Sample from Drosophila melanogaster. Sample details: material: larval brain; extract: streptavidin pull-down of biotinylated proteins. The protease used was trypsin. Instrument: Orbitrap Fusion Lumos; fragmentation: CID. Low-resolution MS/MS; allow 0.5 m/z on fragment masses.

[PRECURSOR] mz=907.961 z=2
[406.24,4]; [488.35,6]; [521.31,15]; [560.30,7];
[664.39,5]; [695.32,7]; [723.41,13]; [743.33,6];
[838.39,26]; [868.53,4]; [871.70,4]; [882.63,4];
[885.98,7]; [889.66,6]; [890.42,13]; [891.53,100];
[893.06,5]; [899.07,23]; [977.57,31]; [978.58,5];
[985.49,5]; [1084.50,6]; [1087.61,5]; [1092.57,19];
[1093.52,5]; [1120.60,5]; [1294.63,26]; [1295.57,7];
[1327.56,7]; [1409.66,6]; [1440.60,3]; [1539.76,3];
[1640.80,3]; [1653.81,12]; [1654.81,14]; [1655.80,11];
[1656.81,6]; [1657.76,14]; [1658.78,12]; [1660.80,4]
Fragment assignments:
977.57	y8
838.39	b5
1294.63	y11
899.07	precursor-H2O++
1092.57	y9
521.31	b2
723.41	b4
1295.57	y11 iso1
1327.56	b9
695.32	a4
1409.66	y12
1084.50	b7
488.35	y4
978.58	y8 iso1
1093.52	y9 iso1
985.49	b6
406.24	b1
1640.80	b12
1539.76	b11
1440.60	b10
Peptide candidates: {"[TMTpro]-TDSDDFVNELVTR": "confident"}
PTMs: a TMTpro tag on the N-terminus
Bond coverage: 10 of 12
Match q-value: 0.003
Source protein: GH03795p (Dmel\CG18178, Q9VT38)
Taxon: Drosophila melanogaster
Precursor neutral mass: 1813.907 Da
Order taken from the database: S3-D4, N8-E9